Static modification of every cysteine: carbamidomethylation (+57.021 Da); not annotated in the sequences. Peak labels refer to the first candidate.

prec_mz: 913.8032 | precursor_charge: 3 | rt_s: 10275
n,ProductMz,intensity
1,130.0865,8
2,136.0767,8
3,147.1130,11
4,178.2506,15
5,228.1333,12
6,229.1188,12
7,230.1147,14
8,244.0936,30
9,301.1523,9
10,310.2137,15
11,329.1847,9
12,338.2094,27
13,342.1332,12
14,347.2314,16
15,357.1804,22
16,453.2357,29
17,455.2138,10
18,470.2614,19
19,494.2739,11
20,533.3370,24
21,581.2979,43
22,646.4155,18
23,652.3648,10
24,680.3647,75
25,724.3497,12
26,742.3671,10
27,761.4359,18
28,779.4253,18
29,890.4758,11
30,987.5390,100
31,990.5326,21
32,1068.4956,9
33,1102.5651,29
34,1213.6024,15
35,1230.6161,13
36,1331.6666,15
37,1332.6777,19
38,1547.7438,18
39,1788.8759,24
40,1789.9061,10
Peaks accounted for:
* 130.0865 = y1-NH3
* 147.1130 = y1
* 228.1333 = internal-QV
* 229.1188 = internal-ID
* 230.1147 = internal-QT
* 244.0936 = internal-DQ
* 301.1523 = internal-QTA
* 310.2137 = a3
* 329.1847 = internal-VQT
* 338.2094 = b3
* 342.1332 = internal-DPE
* 347.2314 = y3
* 357.1804 = internal-IDQ
* 453.2357 = b4
* 455.2138 = internal-PEDI
* 470.2614 = internal-LIDQ
* 494.2739 = y9++
* 533.3370 = y5
* 581.2979 = b5
* 646.4155 = y6
* 652.3648 = a6
* 680.3647 = b6
* 761.4359 = y7
* 779.4253 = b7
* 890.4758 = y8
* 987.5390 = y9
* 990.5326 = b9-H2O
* 1102.5651 = y10
* 1213.6024 = y11-NH3
* 1230.6161 = y11
* 1331.6666 = y12
* 1332.6777 = y12 iso1
* 1547.7438 = y14
Matches:
* (-17.03)-QLIDQVVQTALSETQDPEDISVTVK (secure, 99%)
Modifications: cyclisation to pyroglutamate on the N-terminus
Precursor error: +0.6 ppm
Explained intensity: 89%
Protein match: Probable clathrin heavy chain 1 (chc-1, P34574)
Residues: 971-995
Species: Caenorhabditis elegans
Measured neutral mass: 2738.388 Da
Order not shown by the fragments: Q1-I3, Q8-L11, S12-E13, S21-V22, T23-V24

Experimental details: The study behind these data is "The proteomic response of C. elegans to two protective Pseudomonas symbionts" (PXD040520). Source species: Caenorhabditis elegans. Sample details: material: whole body; genotype: wild type; treatment: Escherichia coli OP50 (control); time: 12 h post L4 (young adult); medium: peptone-free medium plates. The proteins had been digested by trypsin. The instrument was Orbitrap Fusion Lumos, and the fragmentation method was HCD.